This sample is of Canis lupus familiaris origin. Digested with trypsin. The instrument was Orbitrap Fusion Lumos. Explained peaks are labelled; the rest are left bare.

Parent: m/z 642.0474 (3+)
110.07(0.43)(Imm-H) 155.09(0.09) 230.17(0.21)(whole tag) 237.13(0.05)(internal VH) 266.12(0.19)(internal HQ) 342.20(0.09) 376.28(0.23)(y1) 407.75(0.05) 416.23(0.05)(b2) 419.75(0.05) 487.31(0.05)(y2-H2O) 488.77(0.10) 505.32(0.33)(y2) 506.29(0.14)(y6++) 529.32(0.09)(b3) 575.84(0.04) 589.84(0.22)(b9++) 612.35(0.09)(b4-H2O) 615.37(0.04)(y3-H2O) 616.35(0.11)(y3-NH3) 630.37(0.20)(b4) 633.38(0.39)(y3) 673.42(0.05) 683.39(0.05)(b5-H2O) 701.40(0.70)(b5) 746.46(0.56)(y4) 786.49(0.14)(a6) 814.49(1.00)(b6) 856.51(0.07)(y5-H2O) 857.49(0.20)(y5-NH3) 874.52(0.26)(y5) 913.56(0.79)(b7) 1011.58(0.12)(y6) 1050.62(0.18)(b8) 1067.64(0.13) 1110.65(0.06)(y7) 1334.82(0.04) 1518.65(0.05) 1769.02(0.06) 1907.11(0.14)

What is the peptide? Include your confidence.
[TMT6plex]-GELTALVHQLQEK[TMT6plex]
Confidence in the match: 99%

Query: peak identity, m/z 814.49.
The peak at m/z 814.49 is assigned to b6, which represents the first 6 residues (GELTAL), charge 1+.

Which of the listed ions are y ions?
y1, y2, y3, y4, y5, y6 and y7.

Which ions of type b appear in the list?
b2, b3, b4, b5, b6, b7, b8 and b9.

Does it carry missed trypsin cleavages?
None present.